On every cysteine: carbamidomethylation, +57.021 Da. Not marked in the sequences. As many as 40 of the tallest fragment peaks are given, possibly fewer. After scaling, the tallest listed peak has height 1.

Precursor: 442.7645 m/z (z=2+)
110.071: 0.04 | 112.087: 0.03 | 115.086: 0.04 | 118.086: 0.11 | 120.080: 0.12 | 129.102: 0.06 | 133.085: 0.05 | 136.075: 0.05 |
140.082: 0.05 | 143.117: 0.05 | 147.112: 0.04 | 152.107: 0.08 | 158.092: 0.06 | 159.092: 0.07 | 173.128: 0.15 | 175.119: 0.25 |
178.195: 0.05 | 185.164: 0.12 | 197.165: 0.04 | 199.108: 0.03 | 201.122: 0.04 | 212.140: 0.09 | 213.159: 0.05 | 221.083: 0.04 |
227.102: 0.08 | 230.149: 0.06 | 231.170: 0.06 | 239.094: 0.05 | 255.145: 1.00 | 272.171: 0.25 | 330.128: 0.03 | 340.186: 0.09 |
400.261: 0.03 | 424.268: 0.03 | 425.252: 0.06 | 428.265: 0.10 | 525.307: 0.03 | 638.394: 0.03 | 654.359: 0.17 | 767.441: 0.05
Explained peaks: -
Sequence: unknown

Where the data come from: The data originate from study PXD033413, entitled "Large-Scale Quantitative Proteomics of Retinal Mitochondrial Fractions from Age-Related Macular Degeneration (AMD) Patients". The sample was obtained from Homo sapiens. Sample conditions: material: retinal pigment epithelium, organelle-enriched fraction; clinical group: no AMD (Minnesota Grading System stage 1). For digestion, trypsin was used. Run on Orbitrap Fusion Lumos.